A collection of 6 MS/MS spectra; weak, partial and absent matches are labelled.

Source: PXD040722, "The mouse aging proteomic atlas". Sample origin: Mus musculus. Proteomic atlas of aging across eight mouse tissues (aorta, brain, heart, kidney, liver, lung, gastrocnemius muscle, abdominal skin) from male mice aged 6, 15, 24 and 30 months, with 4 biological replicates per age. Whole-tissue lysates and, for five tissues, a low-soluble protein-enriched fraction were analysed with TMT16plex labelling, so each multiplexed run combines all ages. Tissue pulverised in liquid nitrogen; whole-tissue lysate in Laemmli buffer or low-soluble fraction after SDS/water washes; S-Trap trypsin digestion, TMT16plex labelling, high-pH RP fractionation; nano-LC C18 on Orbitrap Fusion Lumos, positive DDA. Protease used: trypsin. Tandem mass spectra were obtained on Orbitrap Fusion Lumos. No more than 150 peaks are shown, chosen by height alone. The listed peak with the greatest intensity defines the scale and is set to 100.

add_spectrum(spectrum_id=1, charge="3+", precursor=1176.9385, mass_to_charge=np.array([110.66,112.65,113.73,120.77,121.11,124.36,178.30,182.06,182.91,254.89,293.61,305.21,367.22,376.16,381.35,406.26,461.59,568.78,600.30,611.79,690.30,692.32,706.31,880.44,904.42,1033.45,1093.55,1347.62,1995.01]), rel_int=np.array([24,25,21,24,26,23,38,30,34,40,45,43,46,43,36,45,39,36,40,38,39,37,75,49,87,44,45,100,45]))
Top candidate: [+304.2071]-TSNTNGVDTILDK[+304.2071]VDGVSAEPTPESW[+31.9898]R
Est. probability: 0.35
Assigned peaks:
305.21 → cleaved tag
376.16 → y_2-NH3
406.26 → b_1
706.31 → y_5
904.42 → y_7
1033.45 → y_8
1093.55 → b_8
1347.62 → y_12

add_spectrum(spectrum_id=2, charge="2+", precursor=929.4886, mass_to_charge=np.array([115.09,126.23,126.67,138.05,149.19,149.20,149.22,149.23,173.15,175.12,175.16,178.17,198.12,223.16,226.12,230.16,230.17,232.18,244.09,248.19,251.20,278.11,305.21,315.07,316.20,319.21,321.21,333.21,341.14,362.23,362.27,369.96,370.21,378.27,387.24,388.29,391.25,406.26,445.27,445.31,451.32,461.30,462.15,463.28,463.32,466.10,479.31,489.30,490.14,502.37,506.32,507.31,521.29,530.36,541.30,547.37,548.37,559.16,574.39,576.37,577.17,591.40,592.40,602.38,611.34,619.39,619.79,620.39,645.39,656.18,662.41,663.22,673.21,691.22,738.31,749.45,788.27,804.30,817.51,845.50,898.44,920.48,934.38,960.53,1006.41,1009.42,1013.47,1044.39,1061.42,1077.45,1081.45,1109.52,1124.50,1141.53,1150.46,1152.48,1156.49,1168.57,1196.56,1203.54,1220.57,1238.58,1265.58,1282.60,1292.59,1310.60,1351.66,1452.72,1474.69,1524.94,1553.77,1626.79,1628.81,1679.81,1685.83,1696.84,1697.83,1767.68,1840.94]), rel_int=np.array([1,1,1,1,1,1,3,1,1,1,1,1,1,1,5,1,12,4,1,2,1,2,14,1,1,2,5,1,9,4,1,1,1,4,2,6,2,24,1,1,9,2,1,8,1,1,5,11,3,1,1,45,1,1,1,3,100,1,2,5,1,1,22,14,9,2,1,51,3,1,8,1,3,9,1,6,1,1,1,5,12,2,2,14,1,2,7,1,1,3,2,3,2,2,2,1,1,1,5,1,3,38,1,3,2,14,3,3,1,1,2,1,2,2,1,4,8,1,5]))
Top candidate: [+304.2071]-TTLPQDC[+45.9877]SNPK[+304.2071]
Est. probability: 0.90
Assigned peaks:
198.12 → internal PQ-CO
226.12 → internal PQ
244.09 → internal QD
305.21 → cleaved tag
341.14 → internal PQD
378.27 → a_1
406.26 → b_1
451.32 → y_1
466.10 → internal DC[+45.9877]SN
479.31 → a_2
489.30 → b_2-H2O
490.14 → internal PQDC[+45.9877]
507.31 → b_2
530.36 → y_2-H2O
548.37 → y_2
577.17 → internal PQDC[+45.9877]S
592.40 → a_3
602.38 → b_3-H2O
619.79 → y_8 2+
620.39 → b_3
645.39 → y_3-NH3
662.41 → y_3
691.22 → internal PQDC[+45.9877]SN
749.45 → y_4
817.51 → a_5
845.50 → b_5
898.44 → y_5
920.48 → prec-H2O 2+
960.53 → b_6
1013.47 → y_6
1109.52 → b_7
1124.50 → y_7-NH3
1141.53 → y_7
1168.57 → a_8
1196.56 → b_8
1220.57 → y_8-H2O
1238.58 → y_8
1282.60 → a_9
1292.59 → b_9-H2O
1310.60 → b_9
1351.66 → y_9
1452.72 → y_10

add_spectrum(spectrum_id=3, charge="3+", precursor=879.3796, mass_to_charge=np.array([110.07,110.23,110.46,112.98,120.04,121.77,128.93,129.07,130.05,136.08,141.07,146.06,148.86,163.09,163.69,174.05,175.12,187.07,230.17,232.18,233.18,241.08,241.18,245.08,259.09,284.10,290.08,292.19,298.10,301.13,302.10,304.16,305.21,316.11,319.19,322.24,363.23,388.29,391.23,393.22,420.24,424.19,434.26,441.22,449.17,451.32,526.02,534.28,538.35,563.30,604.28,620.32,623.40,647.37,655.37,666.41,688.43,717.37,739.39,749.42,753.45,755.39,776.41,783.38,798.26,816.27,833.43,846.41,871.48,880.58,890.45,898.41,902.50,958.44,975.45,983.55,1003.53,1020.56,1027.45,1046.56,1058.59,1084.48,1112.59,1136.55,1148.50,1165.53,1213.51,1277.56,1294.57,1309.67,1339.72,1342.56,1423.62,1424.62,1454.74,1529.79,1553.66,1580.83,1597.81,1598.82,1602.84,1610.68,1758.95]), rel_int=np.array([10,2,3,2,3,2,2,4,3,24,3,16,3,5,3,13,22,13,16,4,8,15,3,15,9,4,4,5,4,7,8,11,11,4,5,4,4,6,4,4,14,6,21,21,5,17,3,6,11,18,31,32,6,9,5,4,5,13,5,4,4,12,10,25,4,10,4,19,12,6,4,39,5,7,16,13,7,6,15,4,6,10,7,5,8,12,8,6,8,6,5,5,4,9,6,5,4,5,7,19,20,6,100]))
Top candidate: [+304.2071]-EEGYDEGEEEW[+3.9949]EEIYHER
Est. probability: 0.90
Mods: a TMTpro tag on the N-terminus and oxidation to kynurenine on W11
Explained intensity: 42%
Order taken from the database: none
Assigned peaks:
110.07 → H immonium
136.08 → Y immonium
175.12 → y_1
298.10 → internal EGE-H2O
302.10 → internal DEG
304.16 → y_2
305.21 → cleaved tag
316.11 → internal EGE
424.19 → y_3-NH3
434.26 → b_1
441.22 → y_3
449.17 → internal EEW[+3.9949]
563.30 → b_2
604.28 → y_4
620.32 → b_3
717.37 → y_5
755.39 → a_4
783.38 → b_4
846.41 → y_6
898.41 → b_5
975.45 → y_7
1027.45 → b_6
1084.48 → b_7
1148.50 → y_8-NH3
1165.53 → y_8
1213.51 → b_8
1294.57 → y_9
1342.56 → b_9
1423.62 → y_10

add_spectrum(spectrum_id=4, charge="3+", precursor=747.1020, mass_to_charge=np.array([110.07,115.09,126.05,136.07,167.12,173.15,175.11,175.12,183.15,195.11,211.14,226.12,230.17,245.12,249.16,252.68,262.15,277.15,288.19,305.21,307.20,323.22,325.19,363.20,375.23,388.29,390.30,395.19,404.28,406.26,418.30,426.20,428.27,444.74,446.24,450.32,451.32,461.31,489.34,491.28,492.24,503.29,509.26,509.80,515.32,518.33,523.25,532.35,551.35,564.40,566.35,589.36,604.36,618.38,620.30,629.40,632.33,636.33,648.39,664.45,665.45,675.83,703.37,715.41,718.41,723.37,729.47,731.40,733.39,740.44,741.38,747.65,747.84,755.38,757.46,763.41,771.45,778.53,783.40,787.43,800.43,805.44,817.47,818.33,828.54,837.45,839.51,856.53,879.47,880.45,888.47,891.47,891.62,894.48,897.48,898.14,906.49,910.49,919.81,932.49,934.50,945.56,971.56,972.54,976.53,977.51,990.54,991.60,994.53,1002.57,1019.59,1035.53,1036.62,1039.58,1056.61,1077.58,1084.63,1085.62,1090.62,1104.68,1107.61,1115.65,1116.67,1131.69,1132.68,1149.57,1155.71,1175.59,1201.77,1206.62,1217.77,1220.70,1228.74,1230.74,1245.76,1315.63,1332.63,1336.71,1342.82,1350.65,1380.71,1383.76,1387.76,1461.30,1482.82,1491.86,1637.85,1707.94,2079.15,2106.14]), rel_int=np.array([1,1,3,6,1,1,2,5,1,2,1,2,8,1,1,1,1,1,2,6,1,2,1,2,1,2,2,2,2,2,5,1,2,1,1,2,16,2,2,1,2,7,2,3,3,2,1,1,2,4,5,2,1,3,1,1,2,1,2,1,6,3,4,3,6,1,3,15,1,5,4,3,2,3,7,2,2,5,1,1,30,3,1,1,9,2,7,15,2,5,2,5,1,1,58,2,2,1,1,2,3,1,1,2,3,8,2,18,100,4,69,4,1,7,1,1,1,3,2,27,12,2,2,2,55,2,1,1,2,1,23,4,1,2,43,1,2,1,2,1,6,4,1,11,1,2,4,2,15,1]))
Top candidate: [+304.2071]-RAPQVYILPPPAEQLSR
Est. probability: 0.99
Mods: a TMTpro tag on the N-terminus
Explained intensity: 69%
Order taken from the database: none
Assigned peaks:
136.07 → Y immonium
167.12 → internal PP-CO
175.12 → y_1
183.15 → internal LP-CO
195.11 → internal PP
211.14 → internal LP
226.12 → internal PQ
245.12 → y_2-NH3
249.16 → internal YI-CO
262.15 → y_2
277.15 → internal YI
305.21 → cleaved tag
325.19 → internal PQV
363.20 → internal PPPA
375.23 → y_3
395.19 → internal PPAE
426.20 → internal PAEQ
461.31 → b_1
492.24 → internal PPPAE
503.29 → y_4
515.32 → b_2-NH3
523.25 → internal PPAEQ
532.35 → b_2
620.30 → internal PPPAEQ
629.40 → b_3
632.33 → y_5
636.33 → internal PPAEQL
703.37 → y_6
729.47 → a_4
740.44 → b_4-NH3
757.46 → b_4
783.40 → y_7-NH3
800.43 → y_7
828.54 → a_5
839.51 → b_5-NH3
856.53 → b_5
879.47 → y_8-H2O
880.45 → y_8-NH3
897.48 → y_8
976.53 → y_9-H2O
977.51 → y_9-NH3
991.60 → a_6
994.53 → y_9
1002.57 → b_6-NH3
1019.59 → b_6
1104.68 → a_7
1107.61 → y_10
1115.65 → b_7-NH3
1132.68 → b_7
1217.77 → a_8
1220.70 → y_11
1228.74 → b_8-NH3
1245.76 → b_8
1342.82 → b_9
1383.76 → y_12
1482.82 → y_13
1707.94 → y_15

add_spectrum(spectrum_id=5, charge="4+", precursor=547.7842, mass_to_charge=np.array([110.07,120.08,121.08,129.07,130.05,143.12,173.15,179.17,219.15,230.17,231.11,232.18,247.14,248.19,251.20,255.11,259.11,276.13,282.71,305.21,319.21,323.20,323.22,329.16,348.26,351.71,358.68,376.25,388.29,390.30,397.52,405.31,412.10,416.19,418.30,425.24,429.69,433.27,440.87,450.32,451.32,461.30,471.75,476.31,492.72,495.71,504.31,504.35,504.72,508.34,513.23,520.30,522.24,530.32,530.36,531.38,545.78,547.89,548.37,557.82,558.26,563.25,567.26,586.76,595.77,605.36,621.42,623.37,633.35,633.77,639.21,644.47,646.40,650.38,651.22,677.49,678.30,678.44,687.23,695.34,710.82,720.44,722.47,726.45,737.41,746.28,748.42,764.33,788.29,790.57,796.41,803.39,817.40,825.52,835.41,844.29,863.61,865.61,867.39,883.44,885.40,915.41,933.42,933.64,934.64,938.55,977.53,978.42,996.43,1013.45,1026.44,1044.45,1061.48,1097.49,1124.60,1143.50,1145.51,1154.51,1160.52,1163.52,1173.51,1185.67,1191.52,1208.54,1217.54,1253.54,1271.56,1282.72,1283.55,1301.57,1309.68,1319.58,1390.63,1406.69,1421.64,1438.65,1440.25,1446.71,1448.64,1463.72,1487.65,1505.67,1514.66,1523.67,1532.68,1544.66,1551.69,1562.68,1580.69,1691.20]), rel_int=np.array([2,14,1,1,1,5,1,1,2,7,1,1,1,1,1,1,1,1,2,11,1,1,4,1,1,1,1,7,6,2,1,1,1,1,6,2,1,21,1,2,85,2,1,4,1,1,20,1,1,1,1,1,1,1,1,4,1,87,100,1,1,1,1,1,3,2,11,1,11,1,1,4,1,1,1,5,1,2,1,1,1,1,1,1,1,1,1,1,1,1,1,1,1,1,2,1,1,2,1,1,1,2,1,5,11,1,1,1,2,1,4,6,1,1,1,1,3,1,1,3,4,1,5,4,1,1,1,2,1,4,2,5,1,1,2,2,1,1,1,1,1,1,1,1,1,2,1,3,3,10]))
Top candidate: [+304.2071]-AGAESDGQFQFTGIK[+304.2071] and an aluminium ion in place of three protons (+23.958 Da), position not fixed by the fragments
Est. probability: 0.90
Assigned peaks:
120.08 → F immonium
121.08 → F immonium isotope
129.07 → internal GA
276.13 → internal QF
282.71 → y_2 2+
305.21 → cleaved tag
348.26 → a_1
376.25 → b_1
412.10 → internal SD[+23.9581]GQ
433.27 → b_2
451.32 → y_1
476.31 → a_3
504.31 → b_3
605.36 → a_4
621.42 → y_3
633.35 → b_4
722.47 → y_4
1026.44 → b_8-H2O
1044.45 → b_8
1163.52 → a_9
1173.51 → b_9-H2O
1191.52 → b_9
1301.57 → b_10-H2O
1319.58 → b_10
1448.64 → b_11-H2O

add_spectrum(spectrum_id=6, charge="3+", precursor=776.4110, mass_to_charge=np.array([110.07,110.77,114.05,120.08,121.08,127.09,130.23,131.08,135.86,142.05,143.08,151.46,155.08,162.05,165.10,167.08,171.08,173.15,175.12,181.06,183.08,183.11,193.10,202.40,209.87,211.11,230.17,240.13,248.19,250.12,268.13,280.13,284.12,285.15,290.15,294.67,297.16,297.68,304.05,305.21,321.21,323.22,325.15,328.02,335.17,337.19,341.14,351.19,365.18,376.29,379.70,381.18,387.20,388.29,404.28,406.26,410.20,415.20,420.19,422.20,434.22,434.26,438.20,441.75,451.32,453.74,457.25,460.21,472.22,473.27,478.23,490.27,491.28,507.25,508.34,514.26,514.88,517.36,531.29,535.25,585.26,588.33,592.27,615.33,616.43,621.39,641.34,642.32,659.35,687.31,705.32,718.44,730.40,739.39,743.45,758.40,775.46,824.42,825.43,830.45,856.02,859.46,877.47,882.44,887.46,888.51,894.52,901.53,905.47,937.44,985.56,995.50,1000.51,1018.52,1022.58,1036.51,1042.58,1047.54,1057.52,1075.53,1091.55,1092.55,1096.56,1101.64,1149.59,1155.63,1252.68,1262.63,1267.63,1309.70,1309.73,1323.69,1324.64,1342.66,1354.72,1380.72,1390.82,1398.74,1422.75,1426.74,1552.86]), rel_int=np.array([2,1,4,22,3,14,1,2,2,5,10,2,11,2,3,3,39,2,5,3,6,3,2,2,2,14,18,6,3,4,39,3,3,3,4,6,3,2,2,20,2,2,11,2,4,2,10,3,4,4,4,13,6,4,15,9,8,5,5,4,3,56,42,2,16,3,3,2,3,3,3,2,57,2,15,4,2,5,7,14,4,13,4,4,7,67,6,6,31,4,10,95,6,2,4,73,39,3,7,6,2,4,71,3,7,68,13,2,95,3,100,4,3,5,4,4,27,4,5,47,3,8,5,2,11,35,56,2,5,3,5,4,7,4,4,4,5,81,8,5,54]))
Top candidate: [+304.2071]-EGPP[+15.9949]GFP[+15.9949]GPP[+15.9949]GPP[+15.9949]GPP[+15.9949]GK[+304.2071]
Est. probability: 0.75
Assigned peaks:
120.08 → F immonium
121.08 → F immonium isotope
127.09 → internal GP-CO
143.08 → internal P[+15.9949]G-CO
155.08 → internal GP
171.08 → internal P[+15.9949]G
183.11 → internal PP[+15.9949]-CO
211.11 → internal PP[+15.9949]
268.13 → internal GPP[+15.9949]
305.21 → cleaved tag
325.15 → internal GPP[+15.9949]G
365.18 → internal PP[+15.9949]GP
381.18 → internal P[+15.9949]GPP[+15.9949]
406.26 → a_1
415.20 → internal PP[+15.9949]GF
434.26 → b_1
438.20 → internal P[+15.9949]GPP[+15.9949]G
451.32 → y_1
473.27 → b_2-H2O
478.23 → internal PP[+15.9949]GPP[+15.9949]
491.28 → b_2
508.34 → y_2
535.25 → internal P[+15.9949]GPP[+15.9949]GP
585.26 → internal PP[+15.9949]GFP[+15.9949]G
588.33 → b_3
621.39 → y_3
718.44 → y_4
730.40 → a_5
758.40 → b_5
877.47 → a_6
887.46 → b_6-H2O
888.51 → y_6
905.47 → b_6
985.56 → y_7
1000.51 → b_7-H2O
1018.52 → b_7
1042.58 → y_8
1047.54 → a_8
1057.52 → b_8-H2O
1075.53 → b_8
1155.63 → y_9
1252.68 → y_10
1267.63 → b_10-H2O
1309.70 → y_11
1324.64 → b_11-H2O
1342.66 → b_11
1422.75 → y_12